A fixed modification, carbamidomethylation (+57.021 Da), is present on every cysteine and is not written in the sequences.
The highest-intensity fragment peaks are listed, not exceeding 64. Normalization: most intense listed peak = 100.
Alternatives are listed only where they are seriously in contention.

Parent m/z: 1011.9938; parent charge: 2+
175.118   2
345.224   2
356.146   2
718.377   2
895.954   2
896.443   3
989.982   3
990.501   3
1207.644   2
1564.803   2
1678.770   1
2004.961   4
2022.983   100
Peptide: MTPEEVEAYRTELEGIR (fairly high)
Modified residues: none; Elemental formula: C86H139N23O31S; Calculated monoisotopic mass: 2021.9728 Da; Mass error: +0.1 ppm; Share of listed intensity explained: 89%; Cleavages seen: 6 of 16; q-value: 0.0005
Fragment matches: 175.118: y1; 345.224: y3; 718.377: y12²⁺; 895.954: y15²⁺; 1207.644: y10; 1564.803: y13; 1678.770: b14; 2022.983: precursor

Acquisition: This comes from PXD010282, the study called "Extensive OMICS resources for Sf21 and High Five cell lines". The study covers Spodoptera frugiperda and Trichoplusia ni. Conditions of this sample: strain: High Five; material: cells; extract: tryptic peptides, high pH reversed-phase prefractionated; method: MaxQuant Andromeda peak list, HCD FTMS. The proteins were cleaved with trypsin. Multiply charged fragments may be listed at their singly charged m/z, since the data were charge-deconvoluted.